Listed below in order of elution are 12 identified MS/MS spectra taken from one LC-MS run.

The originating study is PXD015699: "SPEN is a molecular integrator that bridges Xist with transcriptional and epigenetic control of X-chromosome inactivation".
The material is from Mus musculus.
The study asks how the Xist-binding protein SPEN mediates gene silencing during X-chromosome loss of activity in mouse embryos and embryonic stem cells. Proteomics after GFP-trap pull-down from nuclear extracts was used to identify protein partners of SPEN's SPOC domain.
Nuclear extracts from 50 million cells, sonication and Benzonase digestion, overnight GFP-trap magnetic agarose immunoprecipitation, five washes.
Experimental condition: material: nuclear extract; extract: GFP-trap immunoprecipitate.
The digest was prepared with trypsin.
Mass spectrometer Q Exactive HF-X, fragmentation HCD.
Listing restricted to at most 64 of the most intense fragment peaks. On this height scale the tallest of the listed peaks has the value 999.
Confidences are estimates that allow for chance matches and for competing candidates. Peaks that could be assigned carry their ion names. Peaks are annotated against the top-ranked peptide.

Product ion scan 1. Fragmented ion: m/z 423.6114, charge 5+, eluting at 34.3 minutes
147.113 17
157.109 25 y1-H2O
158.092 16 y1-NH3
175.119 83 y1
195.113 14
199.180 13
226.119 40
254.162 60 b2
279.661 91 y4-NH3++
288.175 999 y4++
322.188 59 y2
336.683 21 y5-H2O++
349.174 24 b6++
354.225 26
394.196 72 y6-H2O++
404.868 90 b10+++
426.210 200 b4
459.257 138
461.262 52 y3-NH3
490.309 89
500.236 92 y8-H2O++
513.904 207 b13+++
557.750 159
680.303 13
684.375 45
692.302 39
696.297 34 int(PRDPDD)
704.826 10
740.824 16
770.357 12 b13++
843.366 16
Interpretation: RPGDDRFPRDPDDPRFR - 0.90

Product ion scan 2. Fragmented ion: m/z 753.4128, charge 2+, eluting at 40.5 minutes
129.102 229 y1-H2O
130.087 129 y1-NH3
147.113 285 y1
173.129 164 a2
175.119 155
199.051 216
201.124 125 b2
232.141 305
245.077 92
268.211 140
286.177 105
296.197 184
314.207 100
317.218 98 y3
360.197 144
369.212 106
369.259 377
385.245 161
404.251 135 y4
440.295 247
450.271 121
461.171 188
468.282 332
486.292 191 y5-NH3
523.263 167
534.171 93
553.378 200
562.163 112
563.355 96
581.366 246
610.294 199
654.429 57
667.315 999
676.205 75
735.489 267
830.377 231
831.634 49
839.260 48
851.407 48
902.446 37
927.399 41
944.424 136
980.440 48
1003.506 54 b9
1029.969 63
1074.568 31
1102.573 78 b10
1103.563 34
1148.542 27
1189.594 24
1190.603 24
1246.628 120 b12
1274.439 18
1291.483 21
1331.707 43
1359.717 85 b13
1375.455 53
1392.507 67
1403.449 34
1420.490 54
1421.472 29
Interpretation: TVSLRSEETVSGLK - 0.99

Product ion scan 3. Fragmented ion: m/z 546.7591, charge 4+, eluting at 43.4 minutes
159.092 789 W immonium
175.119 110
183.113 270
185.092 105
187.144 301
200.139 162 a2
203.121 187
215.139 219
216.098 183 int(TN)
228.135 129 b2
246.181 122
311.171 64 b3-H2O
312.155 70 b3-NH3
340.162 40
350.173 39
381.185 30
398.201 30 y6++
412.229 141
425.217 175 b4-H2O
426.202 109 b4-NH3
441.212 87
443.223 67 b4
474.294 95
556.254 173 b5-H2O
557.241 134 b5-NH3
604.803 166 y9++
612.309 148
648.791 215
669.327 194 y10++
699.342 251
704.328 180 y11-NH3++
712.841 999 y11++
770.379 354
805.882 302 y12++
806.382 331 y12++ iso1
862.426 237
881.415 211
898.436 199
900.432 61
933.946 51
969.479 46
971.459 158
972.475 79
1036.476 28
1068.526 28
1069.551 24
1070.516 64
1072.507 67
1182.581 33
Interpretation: QVTNMWSEQERDTFREK - 0.90

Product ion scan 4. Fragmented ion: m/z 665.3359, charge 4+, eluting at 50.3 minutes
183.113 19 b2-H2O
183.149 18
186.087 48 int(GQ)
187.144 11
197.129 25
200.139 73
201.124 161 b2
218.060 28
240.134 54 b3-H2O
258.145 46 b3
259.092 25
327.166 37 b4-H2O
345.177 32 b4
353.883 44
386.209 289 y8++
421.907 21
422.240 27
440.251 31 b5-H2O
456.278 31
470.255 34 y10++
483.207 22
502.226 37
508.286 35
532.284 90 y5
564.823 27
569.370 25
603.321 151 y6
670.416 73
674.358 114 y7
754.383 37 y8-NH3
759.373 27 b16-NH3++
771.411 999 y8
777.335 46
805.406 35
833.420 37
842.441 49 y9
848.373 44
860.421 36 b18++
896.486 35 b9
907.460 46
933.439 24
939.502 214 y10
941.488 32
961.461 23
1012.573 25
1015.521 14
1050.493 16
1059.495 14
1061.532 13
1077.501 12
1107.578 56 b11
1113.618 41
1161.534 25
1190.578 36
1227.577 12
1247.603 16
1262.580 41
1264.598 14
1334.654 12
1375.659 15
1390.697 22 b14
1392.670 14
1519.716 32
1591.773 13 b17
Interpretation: SLGSLTSLHPNPGEGSGQPAPAAGTQAR - 0.90

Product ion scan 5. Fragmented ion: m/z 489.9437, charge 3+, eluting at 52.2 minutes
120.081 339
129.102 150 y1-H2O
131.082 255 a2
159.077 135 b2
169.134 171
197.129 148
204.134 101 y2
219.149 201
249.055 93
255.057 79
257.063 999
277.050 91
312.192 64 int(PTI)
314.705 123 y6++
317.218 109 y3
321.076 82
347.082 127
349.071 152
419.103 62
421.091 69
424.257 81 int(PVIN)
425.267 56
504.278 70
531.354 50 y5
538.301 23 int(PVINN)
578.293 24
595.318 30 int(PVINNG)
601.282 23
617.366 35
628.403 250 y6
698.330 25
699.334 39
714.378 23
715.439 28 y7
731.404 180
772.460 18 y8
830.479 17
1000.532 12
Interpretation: SAPVINNGSPTILGK - 0.99

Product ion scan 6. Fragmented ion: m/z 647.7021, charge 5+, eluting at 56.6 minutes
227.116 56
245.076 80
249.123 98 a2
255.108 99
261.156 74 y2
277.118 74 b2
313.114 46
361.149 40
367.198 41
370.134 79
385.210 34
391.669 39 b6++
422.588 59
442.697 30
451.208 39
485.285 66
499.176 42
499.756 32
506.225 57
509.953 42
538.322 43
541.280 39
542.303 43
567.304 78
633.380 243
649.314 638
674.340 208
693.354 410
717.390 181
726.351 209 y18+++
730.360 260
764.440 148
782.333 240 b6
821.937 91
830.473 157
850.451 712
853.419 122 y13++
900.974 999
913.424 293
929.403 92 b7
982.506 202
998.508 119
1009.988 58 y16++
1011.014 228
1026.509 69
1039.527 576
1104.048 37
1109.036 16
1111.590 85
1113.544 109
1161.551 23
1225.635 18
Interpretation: FEKDFDFESANAQFNKEEIDREFHNK - 0.90

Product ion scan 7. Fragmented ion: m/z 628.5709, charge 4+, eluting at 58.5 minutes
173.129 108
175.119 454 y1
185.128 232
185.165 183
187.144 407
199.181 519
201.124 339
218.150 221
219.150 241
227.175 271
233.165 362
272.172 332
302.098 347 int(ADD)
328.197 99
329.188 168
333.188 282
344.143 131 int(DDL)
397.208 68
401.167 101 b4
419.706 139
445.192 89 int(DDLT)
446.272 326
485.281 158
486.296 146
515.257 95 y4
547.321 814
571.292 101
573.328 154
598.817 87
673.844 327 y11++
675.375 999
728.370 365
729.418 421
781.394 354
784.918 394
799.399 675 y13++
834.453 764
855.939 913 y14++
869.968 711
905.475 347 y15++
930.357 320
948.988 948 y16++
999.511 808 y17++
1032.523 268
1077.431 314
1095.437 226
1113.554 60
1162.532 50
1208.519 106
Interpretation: VADDLTSVINHGYRVQVENPER - 0.90

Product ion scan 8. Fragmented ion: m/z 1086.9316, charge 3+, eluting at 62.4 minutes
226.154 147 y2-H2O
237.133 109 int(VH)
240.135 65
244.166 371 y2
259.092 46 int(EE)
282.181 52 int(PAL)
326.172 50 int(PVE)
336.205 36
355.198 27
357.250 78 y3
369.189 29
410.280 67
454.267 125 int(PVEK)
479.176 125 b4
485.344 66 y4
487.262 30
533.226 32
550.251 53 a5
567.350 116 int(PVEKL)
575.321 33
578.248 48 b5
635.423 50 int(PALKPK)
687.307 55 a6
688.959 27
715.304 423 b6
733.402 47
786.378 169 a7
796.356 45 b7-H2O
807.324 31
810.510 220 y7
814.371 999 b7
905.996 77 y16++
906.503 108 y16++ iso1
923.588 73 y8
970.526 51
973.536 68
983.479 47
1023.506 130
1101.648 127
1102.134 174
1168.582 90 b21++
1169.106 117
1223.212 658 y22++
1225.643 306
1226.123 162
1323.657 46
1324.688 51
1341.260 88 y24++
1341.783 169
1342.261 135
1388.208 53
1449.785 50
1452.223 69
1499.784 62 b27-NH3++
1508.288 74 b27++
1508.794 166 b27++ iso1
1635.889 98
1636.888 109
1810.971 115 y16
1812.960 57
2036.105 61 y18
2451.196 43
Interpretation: GYEEVHVPALKPKPFGSEEQLLPVEKLPK - 0.90

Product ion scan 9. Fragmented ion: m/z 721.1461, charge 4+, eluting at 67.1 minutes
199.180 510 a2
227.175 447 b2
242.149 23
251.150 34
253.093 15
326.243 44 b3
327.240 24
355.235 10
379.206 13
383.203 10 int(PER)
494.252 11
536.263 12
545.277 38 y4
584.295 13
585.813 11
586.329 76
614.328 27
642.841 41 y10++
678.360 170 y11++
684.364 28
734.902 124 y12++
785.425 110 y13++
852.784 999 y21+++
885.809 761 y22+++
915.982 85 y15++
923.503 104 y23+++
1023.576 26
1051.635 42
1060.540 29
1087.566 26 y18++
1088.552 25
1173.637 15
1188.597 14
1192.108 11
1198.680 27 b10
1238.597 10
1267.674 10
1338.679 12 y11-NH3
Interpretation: LIVPERETLFNTLANNREIINQQR - 0.99

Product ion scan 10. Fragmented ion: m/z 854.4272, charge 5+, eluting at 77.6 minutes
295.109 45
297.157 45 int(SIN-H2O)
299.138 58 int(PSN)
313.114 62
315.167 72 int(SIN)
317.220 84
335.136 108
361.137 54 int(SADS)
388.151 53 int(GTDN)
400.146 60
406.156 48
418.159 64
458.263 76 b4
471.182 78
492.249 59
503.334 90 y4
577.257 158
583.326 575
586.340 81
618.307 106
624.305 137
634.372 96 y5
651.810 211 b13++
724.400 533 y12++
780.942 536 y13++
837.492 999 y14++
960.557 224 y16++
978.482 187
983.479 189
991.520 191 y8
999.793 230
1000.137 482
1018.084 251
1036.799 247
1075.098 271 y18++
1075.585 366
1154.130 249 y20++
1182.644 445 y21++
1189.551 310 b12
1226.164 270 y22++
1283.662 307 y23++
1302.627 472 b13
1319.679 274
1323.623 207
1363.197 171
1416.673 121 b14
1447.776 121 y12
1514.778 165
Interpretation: LESKPSNGDSSSINQSADSGGTDNFVLISQLKEEVMSLKR - 0.90

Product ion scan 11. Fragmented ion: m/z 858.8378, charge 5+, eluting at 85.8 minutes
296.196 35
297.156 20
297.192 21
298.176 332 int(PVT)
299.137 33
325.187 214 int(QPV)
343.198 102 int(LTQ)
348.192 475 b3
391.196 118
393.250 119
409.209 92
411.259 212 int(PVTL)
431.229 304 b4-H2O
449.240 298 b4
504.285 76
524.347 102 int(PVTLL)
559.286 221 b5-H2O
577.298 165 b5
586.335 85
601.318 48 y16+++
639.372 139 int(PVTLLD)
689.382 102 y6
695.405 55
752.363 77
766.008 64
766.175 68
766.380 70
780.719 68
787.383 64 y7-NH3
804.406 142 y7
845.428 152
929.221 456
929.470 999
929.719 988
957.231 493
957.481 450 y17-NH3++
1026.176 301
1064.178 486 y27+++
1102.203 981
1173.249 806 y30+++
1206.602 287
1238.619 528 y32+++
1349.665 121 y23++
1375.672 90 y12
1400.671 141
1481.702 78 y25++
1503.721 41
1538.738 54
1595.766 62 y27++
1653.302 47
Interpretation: SFLTQPVTLLDIYTHWQQTSELGQKQKAEDDETLQAK - 0.90

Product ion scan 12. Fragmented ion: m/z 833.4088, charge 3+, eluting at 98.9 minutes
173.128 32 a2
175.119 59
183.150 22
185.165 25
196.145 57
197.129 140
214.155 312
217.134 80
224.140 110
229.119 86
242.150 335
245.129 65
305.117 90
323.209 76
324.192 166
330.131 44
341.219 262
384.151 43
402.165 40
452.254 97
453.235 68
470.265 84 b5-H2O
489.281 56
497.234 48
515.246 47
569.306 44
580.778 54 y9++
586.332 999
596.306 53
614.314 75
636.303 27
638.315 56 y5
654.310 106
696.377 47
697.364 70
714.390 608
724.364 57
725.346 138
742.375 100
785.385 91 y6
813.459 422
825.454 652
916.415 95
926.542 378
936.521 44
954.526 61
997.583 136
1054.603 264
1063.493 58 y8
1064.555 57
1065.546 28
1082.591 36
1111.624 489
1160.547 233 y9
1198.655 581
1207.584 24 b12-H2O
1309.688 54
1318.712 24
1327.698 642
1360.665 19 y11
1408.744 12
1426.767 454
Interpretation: LSTVSGTLESYSLPFMFYNDVK - 0.90